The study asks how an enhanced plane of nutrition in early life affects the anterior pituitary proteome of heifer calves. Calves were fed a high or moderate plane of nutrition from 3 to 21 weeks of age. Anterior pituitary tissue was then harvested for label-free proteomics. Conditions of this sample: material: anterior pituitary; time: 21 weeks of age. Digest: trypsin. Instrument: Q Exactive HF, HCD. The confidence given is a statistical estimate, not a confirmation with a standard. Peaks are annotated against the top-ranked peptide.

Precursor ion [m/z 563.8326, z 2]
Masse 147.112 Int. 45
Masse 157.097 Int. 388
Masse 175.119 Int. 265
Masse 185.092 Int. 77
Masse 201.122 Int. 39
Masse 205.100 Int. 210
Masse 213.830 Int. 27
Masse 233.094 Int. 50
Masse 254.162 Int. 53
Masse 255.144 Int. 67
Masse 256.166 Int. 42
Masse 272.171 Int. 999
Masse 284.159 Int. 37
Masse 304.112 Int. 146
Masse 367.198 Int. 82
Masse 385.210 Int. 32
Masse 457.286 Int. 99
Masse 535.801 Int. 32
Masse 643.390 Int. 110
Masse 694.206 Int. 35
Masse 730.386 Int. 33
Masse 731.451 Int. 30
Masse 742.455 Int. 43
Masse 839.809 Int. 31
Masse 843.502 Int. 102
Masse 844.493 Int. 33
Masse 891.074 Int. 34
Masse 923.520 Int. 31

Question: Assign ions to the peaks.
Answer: 157.097 is a(2) | 643.390 is y(6) | 843.502 is y(8) | 457.286 is y(4) | 367.198 is b(4)-H2O | 185.092 is b(2) | 147.112 is y(1) | 742.455 is y(7) | 256.166 is a(3) | 284.159 is b(3) | 385.210 is b(4)

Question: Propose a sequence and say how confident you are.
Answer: (+42.01)-AAVTVSVPGRK, probability 99%

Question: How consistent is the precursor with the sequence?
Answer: The m/z calculates to 563.8326, so the error is 0.0 ppm.

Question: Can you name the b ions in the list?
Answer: b2, b3 and b4.

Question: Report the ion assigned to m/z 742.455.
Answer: The ion y(7) accounts for m/z 742.455: the last 7 residues (VSVPGRK), charge 1+.

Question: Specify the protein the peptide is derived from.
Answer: Myosin heavy chain 14 (MYH14, A0AAA9S4Q7), residues 88 to 98.